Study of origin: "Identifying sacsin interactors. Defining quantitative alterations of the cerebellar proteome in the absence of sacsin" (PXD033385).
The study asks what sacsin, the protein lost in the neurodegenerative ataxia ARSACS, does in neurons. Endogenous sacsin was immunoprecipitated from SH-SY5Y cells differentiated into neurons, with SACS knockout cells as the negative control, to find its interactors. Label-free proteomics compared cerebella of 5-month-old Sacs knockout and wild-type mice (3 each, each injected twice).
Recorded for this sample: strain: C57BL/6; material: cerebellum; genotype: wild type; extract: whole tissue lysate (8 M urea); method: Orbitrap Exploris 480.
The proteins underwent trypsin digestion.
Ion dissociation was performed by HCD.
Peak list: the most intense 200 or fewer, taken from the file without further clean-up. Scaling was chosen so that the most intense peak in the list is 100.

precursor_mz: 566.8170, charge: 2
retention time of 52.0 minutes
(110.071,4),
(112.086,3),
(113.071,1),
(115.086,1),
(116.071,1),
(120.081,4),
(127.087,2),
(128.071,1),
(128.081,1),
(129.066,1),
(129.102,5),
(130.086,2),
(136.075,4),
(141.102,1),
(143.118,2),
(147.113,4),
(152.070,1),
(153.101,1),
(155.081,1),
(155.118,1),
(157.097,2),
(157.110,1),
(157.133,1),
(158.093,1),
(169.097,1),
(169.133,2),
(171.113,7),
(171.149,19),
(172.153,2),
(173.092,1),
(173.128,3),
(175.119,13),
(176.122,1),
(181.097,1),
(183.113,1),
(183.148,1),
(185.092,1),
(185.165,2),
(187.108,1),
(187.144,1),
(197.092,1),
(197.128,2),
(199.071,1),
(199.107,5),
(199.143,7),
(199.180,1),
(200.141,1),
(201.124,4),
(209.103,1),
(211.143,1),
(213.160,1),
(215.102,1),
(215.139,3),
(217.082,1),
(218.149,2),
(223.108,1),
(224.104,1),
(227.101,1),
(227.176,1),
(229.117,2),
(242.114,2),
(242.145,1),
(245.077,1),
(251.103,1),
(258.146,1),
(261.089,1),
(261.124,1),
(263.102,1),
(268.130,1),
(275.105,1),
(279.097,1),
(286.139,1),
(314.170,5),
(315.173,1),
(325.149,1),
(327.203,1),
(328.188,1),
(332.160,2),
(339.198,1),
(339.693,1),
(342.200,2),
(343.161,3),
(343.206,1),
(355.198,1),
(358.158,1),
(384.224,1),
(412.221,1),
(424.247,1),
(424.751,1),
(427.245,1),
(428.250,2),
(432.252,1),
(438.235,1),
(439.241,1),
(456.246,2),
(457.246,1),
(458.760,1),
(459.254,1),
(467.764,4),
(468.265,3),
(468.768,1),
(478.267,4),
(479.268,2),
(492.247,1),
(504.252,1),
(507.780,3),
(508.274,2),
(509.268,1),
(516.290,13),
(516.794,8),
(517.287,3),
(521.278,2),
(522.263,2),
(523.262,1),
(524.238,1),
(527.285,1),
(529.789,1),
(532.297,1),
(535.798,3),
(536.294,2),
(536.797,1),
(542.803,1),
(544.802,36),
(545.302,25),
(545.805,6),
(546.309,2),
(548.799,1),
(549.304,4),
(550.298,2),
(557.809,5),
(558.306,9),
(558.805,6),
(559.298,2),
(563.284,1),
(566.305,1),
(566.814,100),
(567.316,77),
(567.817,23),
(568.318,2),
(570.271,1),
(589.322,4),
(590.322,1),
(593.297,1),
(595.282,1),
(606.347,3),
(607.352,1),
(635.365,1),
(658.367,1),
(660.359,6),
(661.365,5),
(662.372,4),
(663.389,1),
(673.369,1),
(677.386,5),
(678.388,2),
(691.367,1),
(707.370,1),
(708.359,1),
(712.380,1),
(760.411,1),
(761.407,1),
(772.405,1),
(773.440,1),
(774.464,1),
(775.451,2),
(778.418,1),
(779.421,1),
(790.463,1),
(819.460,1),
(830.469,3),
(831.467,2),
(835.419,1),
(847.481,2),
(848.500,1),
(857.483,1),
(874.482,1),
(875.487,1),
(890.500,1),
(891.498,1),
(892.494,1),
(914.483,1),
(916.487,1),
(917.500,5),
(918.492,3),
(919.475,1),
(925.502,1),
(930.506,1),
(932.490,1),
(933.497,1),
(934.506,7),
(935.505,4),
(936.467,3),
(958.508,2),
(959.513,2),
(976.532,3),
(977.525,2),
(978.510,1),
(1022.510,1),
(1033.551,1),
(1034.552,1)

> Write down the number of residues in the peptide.
The peptide is 11 residues long.

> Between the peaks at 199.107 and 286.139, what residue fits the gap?
It works out to 87.032, which fits serine (S) (residue mass 87.032).

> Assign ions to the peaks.
y1: 175.119
y5: 606.347
y6: 677.386
y6^2: 339.198
y7: 790.463
y8: 847.481
y8^2: 424.247
y9^2: 467.764
y10^2: 516.290
b2: 199.107
b3: 286.139
b4: 343.161
b5: 456.246
b6: 527.285
b10: 958.508
y1-17: 158.093
y4-17: 532.297
y5-17: 589.322
y6-17: 660.359
y7-17: 773.440
y8-17: 830.469
y9-17: 917.500
y9-18^2: 458.760
y9-17^2: 459.254
y10-17^2: 507.780
b2-18: 181.097
b3-18: 268.130
b4-18: 325.149
b5-18: 438.235
b6-18: 509.268
a2: 171.113
a3: 258.146
a5: 428.250
p-18^2: 557.809
p-17^2: 558.306
p^2: 566.814
internal PSG-18: 224.104
internal PSG: 242.114
internal PSGI: 355.198
imm(R-17): 112.086
imm(F): 120.081
y1 M+1: 176.122
y8^2 M+1: 424.751
b5 M+1: 457.246
y9^2 M+1: 468.265
y9^2 M+2: 468.768
y10^2 M+1: 516.794
p-17^2 M+1: 558.805
p^2 M+1: 567.316
p^2 M+2: 567.817
p^2 M+3: 568.318
y5-17 M+1: 590.322
y5 M+1: 607.352
y6-17 M+1: 661.365
y6-17 M+2: 662.372
y6 M+1: 678.388
y8-17 M+1: 831.467
b10 M+1: 959.513

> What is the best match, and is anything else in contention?
TPSGIAGAFRR
Match probability: 0.90
Other possibilities: n/a

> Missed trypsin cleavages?
Cleavage did not occur after R10; the total is 1.